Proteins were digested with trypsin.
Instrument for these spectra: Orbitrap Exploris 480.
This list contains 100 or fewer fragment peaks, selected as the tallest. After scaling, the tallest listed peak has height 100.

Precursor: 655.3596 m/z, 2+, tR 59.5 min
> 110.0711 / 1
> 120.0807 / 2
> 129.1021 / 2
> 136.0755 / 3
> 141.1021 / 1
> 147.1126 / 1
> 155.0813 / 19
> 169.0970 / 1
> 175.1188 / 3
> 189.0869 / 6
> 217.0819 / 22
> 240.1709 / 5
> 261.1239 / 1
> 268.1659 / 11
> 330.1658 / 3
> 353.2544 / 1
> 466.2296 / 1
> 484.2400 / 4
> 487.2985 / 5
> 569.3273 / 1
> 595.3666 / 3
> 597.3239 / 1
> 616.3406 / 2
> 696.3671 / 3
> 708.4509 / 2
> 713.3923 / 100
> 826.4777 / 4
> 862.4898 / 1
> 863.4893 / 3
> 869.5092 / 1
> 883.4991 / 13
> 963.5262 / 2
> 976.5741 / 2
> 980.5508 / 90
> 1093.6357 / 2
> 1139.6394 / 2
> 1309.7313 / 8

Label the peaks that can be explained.
175.1188 -> y1 | 487.2985 -> y4 | 616.3406 -> y5 | 713.3923 -> y6 | 826.4777 -> y7 | 883.4991 -> y8 | 980.5508 -> y9 | 1093.6357 -> y10 | 217.0819 -> b2 | 330.1658 -> b3 | 484.2400 -> b5 | 597.3239 -> b6 | 696.3671 -> y6-NH3 | 963.5262 -> y9-NH3 | 466.2296 -> b5-H2O | 189.0869 -> a2 | 569.3273 -> a6 | 155.0813 -> internal PG | 268.1659 -> internal IPG

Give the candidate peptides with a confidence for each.
SEIPGIPEAQLR (prob. 99%)

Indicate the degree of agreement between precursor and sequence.
The error is +0.7 ppm, given a calculated m/z of 655.3592.

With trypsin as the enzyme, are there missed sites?
Missed cleavages: none.

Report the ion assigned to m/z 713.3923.
That peak, m/z 713.3923, is y6: the last 6 residues (PEAQLR), charge 1+.